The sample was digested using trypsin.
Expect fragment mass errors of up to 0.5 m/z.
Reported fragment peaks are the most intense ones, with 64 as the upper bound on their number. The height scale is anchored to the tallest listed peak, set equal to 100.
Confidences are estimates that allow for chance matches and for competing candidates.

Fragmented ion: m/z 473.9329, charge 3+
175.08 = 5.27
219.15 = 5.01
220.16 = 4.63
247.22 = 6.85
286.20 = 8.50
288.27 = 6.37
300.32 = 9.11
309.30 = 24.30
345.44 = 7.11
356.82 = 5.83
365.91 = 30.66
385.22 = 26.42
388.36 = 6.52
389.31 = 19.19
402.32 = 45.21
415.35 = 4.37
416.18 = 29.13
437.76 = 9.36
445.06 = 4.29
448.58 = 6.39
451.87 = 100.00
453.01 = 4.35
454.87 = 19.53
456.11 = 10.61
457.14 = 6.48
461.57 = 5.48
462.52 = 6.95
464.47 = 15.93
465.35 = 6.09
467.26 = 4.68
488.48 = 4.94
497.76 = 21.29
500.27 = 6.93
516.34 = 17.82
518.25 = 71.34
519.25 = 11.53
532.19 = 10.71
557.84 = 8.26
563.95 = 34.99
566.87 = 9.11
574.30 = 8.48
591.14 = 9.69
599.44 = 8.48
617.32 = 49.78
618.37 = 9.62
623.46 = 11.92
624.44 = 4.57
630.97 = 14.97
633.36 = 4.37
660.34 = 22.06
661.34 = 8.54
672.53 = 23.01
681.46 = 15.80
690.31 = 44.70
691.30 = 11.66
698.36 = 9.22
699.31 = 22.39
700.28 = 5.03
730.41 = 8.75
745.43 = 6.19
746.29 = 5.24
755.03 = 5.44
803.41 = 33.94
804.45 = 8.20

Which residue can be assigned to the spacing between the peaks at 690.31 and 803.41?
The peaks are 113.10 apart, matching leucine or isoleucine (L/I) with residue mass 113.08.

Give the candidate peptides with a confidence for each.
1. KEEFGVLVETLR (prob. 0.99)

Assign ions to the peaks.
y(1) 175.08
y(2) 288.27
y(5)^2+ 309.30
y(6)^2+ 365.91
y(3) 389.31
b(7)^2+ 402.32
y(7)^2+ 415.35
b(8)^2+ 451.87
y(4)-H2O 500.27
b(9)^2+ 516.34
y(4) 518.25
y(4) M+1 519.25
b(10)-H2O^2+ 557.84
b(10)^2+ 566.87
b(5) 591.14
y(5) 617.32
y(5) M+1 618.37
b(11)^2+ 623.46
b(6) 690.31
b(6) M+1 691.30
y(6) 730.41
b(7) 803.41
b(7) M+1 804.45